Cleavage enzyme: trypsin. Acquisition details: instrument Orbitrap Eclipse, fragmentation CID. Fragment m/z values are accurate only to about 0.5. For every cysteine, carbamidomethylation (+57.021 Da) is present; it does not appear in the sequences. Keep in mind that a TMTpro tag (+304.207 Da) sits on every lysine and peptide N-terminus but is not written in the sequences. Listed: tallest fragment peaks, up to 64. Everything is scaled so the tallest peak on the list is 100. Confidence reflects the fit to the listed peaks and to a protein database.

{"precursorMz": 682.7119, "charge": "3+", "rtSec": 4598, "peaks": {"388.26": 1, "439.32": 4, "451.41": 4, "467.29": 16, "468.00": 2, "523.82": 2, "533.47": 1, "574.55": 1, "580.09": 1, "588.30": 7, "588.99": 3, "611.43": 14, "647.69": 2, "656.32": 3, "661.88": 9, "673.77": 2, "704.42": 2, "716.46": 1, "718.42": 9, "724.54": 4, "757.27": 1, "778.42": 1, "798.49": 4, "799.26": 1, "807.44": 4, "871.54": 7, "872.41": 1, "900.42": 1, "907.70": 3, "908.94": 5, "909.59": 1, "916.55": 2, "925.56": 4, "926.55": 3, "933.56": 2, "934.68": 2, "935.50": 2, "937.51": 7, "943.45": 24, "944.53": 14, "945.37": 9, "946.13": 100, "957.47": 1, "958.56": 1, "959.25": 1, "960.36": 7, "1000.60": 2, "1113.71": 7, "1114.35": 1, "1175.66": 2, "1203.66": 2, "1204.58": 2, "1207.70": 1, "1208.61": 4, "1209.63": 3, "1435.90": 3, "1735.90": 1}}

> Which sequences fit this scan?
1. VEREDIEFICK, confident

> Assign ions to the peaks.
467.29 b5(2+); 611.43 y2; 661.88 b8(2+); 718.42 b9(2+); 1113.71 y6; 588.30 b7(2+); 871.54 y4; 724.54 y3; 451.41 y1; 798.49 b10(2+); 1435.90 b9; 916.55 b5-NH3; 1000.60 y5; 1175.66 b7; 933.56 b5; 872.41 y4 13C